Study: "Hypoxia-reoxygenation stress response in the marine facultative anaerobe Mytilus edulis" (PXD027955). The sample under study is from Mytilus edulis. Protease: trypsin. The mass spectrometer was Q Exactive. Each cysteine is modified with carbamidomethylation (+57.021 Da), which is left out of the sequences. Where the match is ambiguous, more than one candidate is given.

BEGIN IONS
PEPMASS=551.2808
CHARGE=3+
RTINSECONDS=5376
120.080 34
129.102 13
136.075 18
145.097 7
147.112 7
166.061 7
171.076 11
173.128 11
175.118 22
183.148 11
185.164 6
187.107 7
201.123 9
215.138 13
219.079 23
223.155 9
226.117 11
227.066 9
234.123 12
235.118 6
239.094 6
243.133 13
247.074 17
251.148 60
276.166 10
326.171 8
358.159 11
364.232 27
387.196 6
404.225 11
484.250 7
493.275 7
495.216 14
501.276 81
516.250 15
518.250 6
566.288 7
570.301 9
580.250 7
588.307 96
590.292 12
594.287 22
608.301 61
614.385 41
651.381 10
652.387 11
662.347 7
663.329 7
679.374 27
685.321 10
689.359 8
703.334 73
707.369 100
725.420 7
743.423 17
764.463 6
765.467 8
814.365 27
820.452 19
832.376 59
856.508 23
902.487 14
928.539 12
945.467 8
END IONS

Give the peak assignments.
175.118 -> y1 +R | 276.166 -> y2 +T | 404.225 -> y3 +Q | 501.276 -> y4 +P | 588.307 -> y5 +S | 703.334 -> y6 +D | 832.376 -> y7 +E | 945.467 -> y8 +L | 251.148 -> b2 +LH | 364.232 -> b3 +L | 493.275 -> b4 +E | 608.301 -> b5 +D | 707.369 -> b6 +V | 820.452 -> b7 +L | 387.196 -> y3-17 | 484.250 -> y4-17 | 570.301 -> y5-18 | 685.321 -> y6-18 | 814.365 -> y7-18 | 590.292 -> b5-18 | 689.359 -> b6-18 | 223.155 -> a2 | 679.374 -> a6 | 215.138 -> LE-28 internal | 226.117 -> PQ internal | 243.133 -> LE internal | 358.159 -> LED internal | 495.216 -> HLED internal

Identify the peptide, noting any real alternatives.
1) LHLEDVLEDSPQTR, 0.99

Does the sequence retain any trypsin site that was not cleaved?
No missed cleavages.

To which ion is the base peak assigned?
It is b6 at m/z 707.369: the first 6 residues (LHLEDV), charge 1+.

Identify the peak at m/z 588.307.
What appears at m/z 588.307 is y5, namely the last 5 residues (SPQTR), charge 1+.

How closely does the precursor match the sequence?
The calculated m/z equals 551.2810; accordingly, the error equals -0.4 ppm.